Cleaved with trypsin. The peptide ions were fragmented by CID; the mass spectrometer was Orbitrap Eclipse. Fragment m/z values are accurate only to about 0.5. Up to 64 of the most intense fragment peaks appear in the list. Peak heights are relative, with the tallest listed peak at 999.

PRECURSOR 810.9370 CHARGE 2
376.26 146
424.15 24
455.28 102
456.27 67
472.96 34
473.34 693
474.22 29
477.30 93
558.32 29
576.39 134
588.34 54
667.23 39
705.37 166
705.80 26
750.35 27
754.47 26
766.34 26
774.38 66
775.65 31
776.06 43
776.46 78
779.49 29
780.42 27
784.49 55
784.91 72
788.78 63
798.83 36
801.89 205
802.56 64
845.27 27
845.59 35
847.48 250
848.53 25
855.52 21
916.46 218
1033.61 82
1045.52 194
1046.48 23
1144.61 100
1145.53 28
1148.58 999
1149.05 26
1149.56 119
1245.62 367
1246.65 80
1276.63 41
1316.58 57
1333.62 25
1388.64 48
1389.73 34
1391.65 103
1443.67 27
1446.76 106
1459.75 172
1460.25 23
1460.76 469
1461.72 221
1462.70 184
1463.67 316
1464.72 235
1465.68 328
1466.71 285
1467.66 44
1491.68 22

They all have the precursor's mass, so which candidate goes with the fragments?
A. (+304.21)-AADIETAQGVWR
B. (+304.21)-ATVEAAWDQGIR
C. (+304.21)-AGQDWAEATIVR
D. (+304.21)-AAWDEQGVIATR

The answer is B, (+304.21)-ATVEAAWDQGIR.

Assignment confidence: firm
Peak labels: b(1) 376.26, y(4)-H2O 455.28, y(4) 473.34, y(4) iso1 474.22, b(2) 477.30, b(3)-H2O 558.32, b(3) 576.39, y(5) 588.34, b(4) 705.37, y(6) 774.38, b(5) 776.46, parent-H2O²⁺ 801.89, b(6) 847.48, b(6) iso1 848.53, y(8) 916.46, b(7) 1033.61, y(9) 1045.52, y(9) iso1 1046.48, y(10) 1144.61, y(10) iso1 1145.53, b(8) 1148.58, y(11) 1245.62, y(11) iso1 1246.65, b(9) 1276.63, b(10)-NH3 1316.58, b(10) 1333.62, b(11) 1446.76